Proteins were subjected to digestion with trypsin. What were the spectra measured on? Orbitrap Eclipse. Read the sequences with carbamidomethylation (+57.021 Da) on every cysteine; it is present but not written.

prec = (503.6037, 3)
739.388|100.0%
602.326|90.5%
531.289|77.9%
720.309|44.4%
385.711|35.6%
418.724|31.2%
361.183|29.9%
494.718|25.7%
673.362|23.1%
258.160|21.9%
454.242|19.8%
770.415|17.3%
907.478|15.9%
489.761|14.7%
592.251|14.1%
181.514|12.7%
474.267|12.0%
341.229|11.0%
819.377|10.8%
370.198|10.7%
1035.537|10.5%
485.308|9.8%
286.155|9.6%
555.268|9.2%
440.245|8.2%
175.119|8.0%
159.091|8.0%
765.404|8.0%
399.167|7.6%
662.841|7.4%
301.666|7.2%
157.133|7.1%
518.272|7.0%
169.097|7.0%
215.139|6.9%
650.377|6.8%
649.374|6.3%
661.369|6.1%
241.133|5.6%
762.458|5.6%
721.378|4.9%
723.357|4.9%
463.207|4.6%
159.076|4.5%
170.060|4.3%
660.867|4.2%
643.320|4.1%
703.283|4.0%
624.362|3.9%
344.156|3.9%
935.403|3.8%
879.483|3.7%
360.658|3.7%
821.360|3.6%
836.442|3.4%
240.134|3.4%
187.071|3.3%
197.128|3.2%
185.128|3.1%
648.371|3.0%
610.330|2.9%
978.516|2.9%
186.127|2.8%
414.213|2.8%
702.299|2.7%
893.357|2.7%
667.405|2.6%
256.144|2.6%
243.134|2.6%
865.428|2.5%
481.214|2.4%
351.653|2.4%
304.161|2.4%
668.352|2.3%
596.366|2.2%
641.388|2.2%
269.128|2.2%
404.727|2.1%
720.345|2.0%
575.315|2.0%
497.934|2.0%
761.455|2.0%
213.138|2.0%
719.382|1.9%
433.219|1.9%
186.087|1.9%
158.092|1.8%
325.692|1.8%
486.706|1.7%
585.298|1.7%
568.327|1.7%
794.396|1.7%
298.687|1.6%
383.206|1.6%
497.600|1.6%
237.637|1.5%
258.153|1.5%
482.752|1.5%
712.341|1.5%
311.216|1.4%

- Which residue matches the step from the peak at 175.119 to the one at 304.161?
  The residue mass of glutamate (E) is 129.043, which matches the gap of 129.042.

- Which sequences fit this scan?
  #1 AIRPWDPAAGLGER: confident

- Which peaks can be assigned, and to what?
  b6 739.388; y6 602.326; y5 531.289; y8^2 385.711; b7^2 418.724; y3 361.183; y7 673.362; b8^2 454.242; y8 770.415; b8 907.478; b9^2 489.761; y4 474.267; b3 341.229; b6^2 370.198; b10 1035.537; internal-RPWD 555.268; y1 175.119; immonium W 159.091; internal-PWD 399.167; y12^2 662.841; y6^2 301.666; a2 157.133; b10^2 518.272; internal-PA 169.097; b6-H2O 721.378; internal-GE-CO 159.076; b5 624.362; y3-NH3 344.156; a8 879.483; b7 836.442; internal-PAA 240.134; internal-GE 187.071; b2 185.128; b9 978.516; y2 304.161; a5 596.366; p-H2O^3 isotope 497.934; y13^2 719.382; y1-NH3 158.092; y6-NH3 585.298; p-H2O^3 497.600; y4^2 237.637

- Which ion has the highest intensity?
  m/z 739.388 is labelled b6, which refers to the first 6 residues (AIRPWD), charge 1+.

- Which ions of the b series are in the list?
  b2, b3, b5, b6, b7, b8, b9 and b10.

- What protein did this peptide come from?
  Uncharacterized protein (CHLRE_11g482101v5, A0A2K3D8U0), residues 118 to 131.